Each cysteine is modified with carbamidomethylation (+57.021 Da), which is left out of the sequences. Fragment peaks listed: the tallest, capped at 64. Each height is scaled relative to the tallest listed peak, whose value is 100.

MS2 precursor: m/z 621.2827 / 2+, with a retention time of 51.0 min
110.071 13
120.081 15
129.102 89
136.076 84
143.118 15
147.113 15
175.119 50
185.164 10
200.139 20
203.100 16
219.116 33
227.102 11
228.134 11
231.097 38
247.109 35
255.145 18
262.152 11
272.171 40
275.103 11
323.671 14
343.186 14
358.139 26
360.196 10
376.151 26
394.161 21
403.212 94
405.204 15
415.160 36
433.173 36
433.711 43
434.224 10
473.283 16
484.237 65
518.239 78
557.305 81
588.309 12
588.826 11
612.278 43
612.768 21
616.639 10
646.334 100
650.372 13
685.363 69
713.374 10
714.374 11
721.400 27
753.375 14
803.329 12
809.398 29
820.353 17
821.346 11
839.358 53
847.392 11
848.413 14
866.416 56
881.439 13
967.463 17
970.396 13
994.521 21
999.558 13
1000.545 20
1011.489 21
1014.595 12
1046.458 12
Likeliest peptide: [Gln->pyro-Glu]-QYTGYKDMPR (confident, 99%)
Modified residues: cyclisation to pyroglutamate on the N-terminus | Monoisotopic mass: 1240.5547 Da | Precursor error: -3.1 ppm | Cleavages seen: 8 of 9 | Source protein: Small ribosomal subunit protein uS8 (rpsH, A0A139L2R7) | Species: Bacteroides intestinalis | Order taken from the database: Q1-Y2
Labelled peaks:
175.119	y1
272.171	y2
403.212	y3
518.239	y4
646.334	y5
323.671	y5 2+
809.398	y6
405.204	y6 2+
866.416	y7
433.711	y7 2+
967.463	y8
484.237	y8 2+
275.103	b2
376.151	b3
433.173	b4
839.358	b7
970.396	b8
255.145	y2-NH3
848.413	y7-H2O
358.139	b3-H2O
415.160	b4-H2O
821.346	b7-H2O
247.109	a2
612.278	precursor-H2O 2+
612.768	precursor-NH3 2+
136.076	imm(Y)

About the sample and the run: Digest: trypsin. Instrument: Orbitrap Exploris 480 (fragmentation by HCD).